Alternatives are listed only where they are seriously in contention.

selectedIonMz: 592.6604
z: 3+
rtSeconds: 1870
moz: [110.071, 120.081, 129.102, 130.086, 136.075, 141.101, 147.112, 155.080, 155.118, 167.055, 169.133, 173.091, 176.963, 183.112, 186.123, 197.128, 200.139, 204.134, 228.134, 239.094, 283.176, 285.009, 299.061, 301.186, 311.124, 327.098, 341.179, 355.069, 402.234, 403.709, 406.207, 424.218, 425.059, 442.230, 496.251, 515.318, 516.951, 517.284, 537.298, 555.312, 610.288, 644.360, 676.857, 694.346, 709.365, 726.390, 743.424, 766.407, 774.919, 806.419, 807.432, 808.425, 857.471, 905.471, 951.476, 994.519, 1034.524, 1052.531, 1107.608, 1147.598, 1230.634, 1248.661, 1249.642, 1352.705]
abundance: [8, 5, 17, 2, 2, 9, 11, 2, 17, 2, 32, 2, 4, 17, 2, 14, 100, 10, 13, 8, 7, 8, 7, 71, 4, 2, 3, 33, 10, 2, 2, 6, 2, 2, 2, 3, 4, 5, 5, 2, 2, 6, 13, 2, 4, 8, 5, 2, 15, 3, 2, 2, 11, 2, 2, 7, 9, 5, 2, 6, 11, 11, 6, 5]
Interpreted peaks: 110.071 imm H; 129.102 y1-H2O; 130.086 y1-NH3; 147.112 y1; 155.080 int. PG; 169.133 int. PV-CO; 186.123 y2-H2O; 197.128 int. PV; 200.139 a2; 204.134 y2; 228.134 b2; 283.176 y3-H2O; 301.186 y3; 341.179 int. PVGS; 402.234 y4; 442.230 int. PVGST; 515.318 y5; 516.951 y15+++; 517.284 y15+++ 13C; 555.312 int. PVGSTI; 644.360 y6; 676.857 y13++; 726.390 y14++; 743.424 y7; 766.407 y15-NH3++; 774.919 y15++; 806.419 b16-H2O++; 857.471 y8; 994.519 y9; 1107.608 y10; 1352.705 y13
Candidates, best first:
- NIPVGSTIHNVELTPGK (secure)
Calculated monoisotopic mass: 1774.9577 Da
Error: +0.9 ppm
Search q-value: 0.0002
Measured neutral mass: 1774.959 Da
Order not shown by the fragments: N1-I2, G5-T7

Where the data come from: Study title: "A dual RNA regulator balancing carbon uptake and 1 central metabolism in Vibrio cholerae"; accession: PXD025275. Biological source: Vibrio cholerae O1 biovar El Tor str. N16961. Experimental condition: material: cell lysate immunoprecipitate; genotype: wild type with SPA-tagged vcdP over-expression plasmid; treatment: anti-FLAG pull-down; medium: LB; time: mid-log phase. Peptides were produced with trypsin as the protease. Instrument used: Q Exactive Plus. Fragmentation used: HCD.